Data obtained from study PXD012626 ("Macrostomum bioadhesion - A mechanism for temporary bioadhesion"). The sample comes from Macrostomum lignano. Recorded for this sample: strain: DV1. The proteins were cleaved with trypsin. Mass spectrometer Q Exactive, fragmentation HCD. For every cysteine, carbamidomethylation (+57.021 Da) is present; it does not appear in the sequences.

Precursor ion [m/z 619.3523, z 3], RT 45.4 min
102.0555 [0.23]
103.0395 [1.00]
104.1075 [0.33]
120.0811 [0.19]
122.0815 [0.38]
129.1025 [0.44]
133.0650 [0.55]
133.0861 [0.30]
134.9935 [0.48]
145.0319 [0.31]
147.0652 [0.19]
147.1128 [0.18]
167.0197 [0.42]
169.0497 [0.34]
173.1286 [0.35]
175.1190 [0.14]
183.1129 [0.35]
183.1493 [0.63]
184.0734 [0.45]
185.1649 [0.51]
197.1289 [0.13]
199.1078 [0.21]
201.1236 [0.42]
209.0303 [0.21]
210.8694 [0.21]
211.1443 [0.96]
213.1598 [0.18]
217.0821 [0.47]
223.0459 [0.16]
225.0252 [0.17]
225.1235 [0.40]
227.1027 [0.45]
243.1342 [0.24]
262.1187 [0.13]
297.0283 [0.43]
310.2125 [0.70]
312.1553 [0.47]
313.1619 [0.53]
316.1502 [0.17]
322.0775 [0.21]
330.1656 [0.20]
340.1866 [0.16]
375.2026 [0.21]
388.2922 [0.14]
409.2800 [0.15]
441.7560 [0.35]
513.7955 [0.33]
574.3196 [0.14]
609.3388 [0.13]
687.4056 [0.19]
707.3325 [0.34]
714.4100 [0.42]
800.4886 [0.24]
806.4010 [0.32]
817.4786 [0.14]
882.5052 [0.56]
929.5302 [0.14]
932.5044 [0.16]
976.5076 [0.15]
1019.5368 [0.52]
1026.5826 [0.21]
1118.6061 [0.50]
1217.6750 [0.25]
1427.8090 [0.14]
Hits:
- ISEVPLVVSDSVQDLKK: 0.99
Formula: C82H142N20O28 | Calculated monoisotopic mass: 1855.0302 Da | Mass error: +2.6 ppm | Share of listed intensity explained: 29% | Bond coverage: 10 of 16
Assigned peaks: 147.1128 -> y1; 388.2922 -> y3; 817.4786 -> y7; 932.5044 -> y8; 1019.5368 -> y9; 1118.6061 -> y10; 1217.6750 -> y11; 609.3388 -> y11^2+; 1427.8090 -> y13; 714.4100 -> y13^2+; 201.1236 -> b2; 330.1656 -> b3; 129.1025 -> y1-H2O; 183.1129 -> b2-H2O; 312.1553 -> b3-H2O; 173.1286 -> a2; 310.2125 -> VPL internal; 316.1502 -> SEV internal; 409.2800 -> VPLV internal; 102.0555 -> imm(E)